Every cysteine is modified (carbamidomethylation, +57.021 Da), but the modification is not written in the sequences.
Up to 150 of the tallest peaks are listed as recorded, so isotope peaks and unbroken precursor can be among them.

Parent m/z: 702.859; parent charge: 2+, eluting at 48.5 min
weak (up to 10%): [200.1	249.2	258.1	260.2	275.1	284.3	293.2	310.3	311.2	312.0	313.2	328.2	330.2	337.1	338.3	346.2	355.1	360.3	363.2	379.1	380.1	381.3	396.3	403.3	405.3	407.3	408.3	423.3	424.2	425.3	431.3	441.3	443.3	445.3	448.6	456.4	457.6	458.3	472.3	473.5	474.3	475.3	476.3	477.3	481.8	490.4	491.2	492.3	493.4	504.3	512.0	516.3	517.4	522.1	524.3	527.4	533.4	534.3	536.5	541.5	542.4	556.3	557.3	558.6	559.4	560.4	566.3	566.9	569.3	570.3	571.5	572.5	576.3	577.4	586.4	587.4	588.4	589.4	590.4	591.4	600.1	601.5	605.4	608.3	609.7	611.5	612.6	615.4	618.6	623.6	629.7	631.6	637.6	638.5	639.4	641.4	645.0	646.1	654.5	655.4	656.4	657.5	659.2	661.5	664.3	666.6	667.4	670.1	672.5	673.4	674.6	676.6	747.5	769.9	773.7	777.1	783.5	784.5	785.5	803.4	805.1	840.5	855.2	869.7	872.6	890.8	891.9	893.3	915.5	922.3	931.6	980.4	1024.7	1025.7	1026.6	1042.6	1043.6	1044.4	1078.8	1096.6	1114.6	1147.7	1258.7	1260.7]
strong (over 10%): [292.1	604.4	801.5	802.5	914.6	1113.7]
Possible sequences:
1. YQAQIPNDNTIK [0.99]
PTMs: none; Explained intensity: 69%; Backbone bonds with an ion: 5 of 11; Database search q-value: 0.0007; Precursor neutral mass: 1403.703 Da
Fragment annotation: 292.1 (b2); 363.2 (b3); 475.3 (y4); 491.2 (b4); 492.3 (b4 isotope); 576.3 (a5); 586.4 (b5-H2O); 587.4 (b5-NH3); 588.4 (b5-NH3 isotope); 604.4 (b5); 605.4 (b5 isotope); 784.5 (y7-NH3); 785.5 (y7-NH3 isotope); 801.5 (y7); 802.5 (y7 isotope); 914.6 (y8); 915.5 (y8 isotope); 1025.7 (y9-NH3); 1026.6 (y9-NH3 isotope); 1042.6 (y9); 1043.6 (y9 isotope); 1113.7 (y10); 1114.6 (y10 isotope)

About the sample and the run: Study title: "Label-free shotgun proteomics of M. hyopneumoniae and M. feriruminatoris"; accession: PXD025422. The study's record names Mesomycoplasma hyopneumoniae 232 and Mycoplasma feriruminatoris. The sample: strain: 232; material: cells; medium: Hayflick medium without glucose with 0.5% sodium pyruvate; time: 48 h growth. The digesting enzyme was trypsin. Fragmentation: CID; instrument: LTQ Orbitrap Velos. Fragments were measured at unit resolution, so match them within 0.5 m/z.